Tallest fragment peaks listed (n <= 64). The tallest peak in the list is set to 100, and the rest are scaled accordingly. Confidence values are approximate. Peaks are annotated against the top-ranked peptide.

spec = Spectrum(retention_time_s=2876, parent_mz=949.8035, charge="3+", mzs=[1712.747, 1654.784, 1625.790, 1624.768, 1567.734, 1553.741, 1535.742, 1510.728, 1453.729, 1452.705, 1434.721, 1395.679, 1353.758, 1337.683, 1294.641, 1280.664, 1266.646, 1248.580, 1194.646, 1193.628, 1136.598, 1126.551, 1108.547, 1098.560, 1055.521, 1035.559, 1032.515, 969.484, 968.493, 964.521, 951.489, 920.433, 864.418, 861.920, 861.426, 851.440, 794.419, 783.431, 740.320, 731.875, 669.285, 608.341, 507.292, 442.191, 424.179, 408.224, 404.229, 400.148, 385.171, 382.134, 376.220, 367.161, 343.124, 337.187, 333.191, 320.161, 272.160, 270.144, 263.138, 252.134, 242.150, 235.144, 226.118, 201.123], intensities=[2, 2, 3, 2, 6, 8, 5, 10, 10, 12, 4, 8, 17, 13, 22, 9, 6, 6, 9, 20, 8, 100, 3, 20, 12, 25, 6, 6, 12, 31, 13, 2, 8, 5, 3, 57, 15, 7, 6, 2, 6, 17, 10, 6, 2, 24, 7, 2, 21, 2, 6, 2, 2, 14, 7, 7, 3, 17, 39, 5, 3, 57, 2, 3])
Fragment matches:
- y2 +W[Trp->Kynurenin]K, 337.187
- y3 +A, 408.224
- y4 +V, 507.292
- y5 +T, 608.341
- y6 +W, 794.419
- y7 +G, 851.440
- y8 +L, 964.521
- y9 +A, 1035.559
- y10 +T, 1136.598
- y11 +G, 1193.628
- y12 +S, 1280.664
- y13 +G, 1337.683
- y14 +D, 1452.705
- y15 +T, 1553.741
- y17++ +PA, 861.426
- b2 +YV, 263.138
- b3 +L, 376.220
- b9, 1055.521
- b10 +A, 1126.551
- b12 +PA, 1294.641
- b13 +T, 1395.679
- b14 +D, 1510.728
- b15 +G, 1567.734
- b16 +S, 1654.784
- y2-NH3, 320.161
- y15-H2O, 1535.742
- b10-H2O, 1108.547
- a2, 235.144
- a10, 1098.560
- a12, 1266.646
- int. TV, 201.123
- int. ALG, 242.150
- int. PAT-H2O, 252.134
- int. PAT, 270.144
- int. LTG, 272.160
- int. PATD, 385.171
- int. PATDG, 442.191
- y17++ isotope, 861.920
Proposed peptide: YVLTGRYDSAPATDGSGTALGWTVAW[Trp->Kynurenin]K
Confidence in the match: strong
Formula: C128H191N33O41 | Monoisotopic mass: 2846.3875 Da | Precursor error: +0.4 ppm | Cleavages seen: 18 of 26 | Protein: Streptavidin (P22629) | Residues: 78-104 | Taxon: Streptomyces avidinii | Observed mass: 2846.389 Da | Residues the ladder does not order: Y1-V2, T4-S9, P11-A12, W26-K27

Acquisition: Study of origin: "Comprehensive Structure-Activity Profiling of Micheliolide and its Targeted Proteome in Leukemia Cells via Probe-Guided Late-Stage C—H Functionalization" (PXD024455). The sample derives from Homo sapiens. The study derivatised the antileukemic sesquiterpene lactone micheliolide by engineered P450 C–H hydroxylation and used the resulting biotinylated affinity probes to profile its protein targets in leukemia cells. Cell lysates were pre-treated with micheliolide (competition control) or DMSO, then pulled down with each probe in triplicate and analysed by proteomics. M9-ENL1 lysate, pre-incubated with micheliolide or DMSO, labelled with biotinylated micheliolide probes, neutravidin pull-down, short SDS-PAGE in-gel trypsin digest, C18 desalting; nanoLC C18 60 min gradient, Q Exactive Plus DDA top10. The sample: strain: M9-ENL1; material: cell lysate; extract: neutravidin pull-down with biotinylated micheliolide probe. enzyme=trypsin. Peptides were fragmented with HCD and the spectra were recorded on Q Exactive Plus.